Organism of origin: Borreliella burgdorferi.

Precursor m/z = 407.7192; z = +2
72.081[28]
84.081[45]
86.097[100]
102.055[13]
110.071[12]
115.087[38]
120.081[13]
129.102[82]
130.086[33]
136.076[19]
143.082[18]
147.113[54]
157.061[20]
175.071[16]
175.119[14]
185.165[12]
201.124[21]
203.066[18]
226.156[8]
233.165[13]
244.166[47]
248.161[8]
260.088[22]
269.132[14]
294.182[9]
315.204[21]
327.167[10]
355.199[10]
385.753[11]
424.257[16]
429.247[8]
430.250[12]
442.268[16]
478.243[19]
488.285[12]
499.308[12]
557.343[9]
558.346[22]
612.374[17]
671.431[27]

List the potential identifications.
1. SN[Deamidated]GLPTPK	confident

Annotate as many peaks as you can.
L/I immonium (86.097), y1-H2O (129.102), y1 (147.113), y2 (244.166), K-NH3 immonium (84.081), y1-NH3 (130.086), b3 (260.088), b2 (203.066), y6 (612.374), y4 (442.268), a2 (175.071), y4-H2O (424.257), y7-H2O 2+ (355.199), y2-H2O (226.156)

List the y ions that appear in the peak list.
y1, y2, y4 and y6.

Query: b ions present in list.
b2 and b3.

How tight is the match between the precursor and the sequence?
Error in ppm: +0.8 (calculated m/z 407.7189).